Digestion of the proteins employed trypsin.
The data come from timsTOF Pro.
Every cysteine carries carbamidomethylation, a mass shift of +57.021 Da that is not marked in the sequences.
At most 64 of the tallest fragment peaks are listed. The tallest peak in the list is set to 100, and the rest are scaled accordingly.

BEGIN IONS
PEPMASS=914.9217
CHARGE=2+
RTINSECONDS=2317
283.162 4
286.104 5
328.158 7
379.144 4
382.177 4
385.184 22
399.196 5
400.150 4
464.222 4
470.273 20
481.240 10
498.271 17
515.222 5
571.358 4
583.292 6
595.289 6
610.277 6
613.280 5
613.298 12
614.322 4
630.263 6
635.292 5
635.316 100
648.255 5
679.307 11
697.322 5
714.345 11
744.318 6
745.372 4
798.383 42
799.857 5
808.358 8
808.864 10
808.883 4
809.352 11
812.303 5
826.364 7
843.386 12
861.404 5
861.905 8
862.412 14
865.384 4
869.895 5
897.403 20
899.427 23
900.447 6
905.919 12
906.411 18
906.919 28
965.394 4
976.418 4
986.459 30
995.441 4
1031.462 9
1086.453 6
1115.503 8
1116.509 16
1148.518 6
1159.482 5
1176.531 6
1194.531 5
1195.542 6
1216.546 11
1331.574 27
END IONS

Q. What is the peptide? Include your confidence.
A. VNNGIDTETSYPYEAR [probable]

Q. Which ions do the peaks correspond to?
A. 635.316 -> y5, 798.383 -> y6, 986.459 -> y8, 1115.503 -> y9, 1216.546 -> y10, 1331.574 -> y11, 808.358 -> y14(2+), 865.384 -> y15(2+), 328.158 -> b3, 385.184 -> b4, 498.271 -> b5, 613.298 -> b6, 714.345 -> b7, 843.386 -> b8, 1031.462 -> b10, 1194.531 -> b11, 799.857 -> y14-NH3(2+), 481.240 -> b5-NH3, 595.289 -> b6-H2O, 697.322 -> b7-NH3, 826.364 -> b8-NH3, 1176.531 -> b11-H2O, 470.273 -> a5, 905.919 -> prec-H2O(2+), 906.411 -> prec-NH3(2+), 399.196 -> internal-NNGI, 808.864 -> y14(2+) iso1, 906.919 -> prec-NH3(2+) iso1, 1195.542 -> b11 iso1

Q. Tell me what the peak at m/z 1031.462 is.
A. m/z 1031.462 corresponds to b10, i.e. the first 10 residues (VNNGIDTETS), charge 1+.